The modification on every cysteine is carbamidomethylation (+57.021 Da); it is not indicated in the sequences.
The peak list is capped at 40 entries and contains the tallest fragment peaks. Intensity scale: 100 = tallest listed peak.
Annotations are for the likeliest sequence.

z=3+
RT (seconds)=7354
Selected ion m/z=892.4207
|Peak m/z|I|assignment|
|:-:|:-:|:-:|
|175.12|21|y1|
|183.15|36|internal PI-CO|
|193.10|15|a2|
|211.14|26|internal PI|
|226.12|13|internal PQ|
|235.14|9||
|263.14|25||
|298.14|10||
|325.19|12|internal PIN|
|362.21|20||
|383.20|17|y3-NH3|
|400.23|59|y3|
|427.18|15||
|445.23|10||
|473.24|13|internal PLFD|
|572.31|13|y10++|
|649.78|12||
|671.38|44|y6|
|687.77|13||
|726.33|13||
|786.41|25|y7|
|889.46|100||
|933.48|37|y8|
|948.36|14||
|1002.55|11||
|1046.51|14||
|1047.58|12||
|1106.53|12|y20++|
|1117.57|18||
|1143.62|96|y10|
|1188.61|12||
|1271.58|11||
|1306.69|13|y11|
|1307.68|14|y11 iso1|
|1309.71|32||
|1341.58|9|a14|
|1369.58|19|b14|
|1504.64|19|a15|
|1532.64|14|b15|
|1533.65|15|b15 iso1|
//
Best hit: GYGSVGNDMPINAAYPLFDSAIPQR + a sodium ion in place of a proton (+21.982 Da) (site open) - about even, 40%

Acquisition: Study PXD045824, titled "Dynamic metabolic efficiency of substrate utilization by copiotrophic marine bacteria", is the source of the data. Organisms in this study: Alteromonas macleodii and Ruegeria pomeroyi DSS-3. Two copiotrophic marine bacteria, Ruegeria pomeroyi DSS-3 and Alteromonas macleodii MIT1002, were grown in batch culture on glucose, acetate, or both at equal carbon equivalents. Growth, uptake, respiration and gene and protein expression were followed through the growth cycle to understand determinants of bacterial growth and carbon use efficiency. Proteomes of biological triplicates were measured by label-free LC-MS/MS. The protease here was trypsin. The instrument used was Orbitrap Fusion.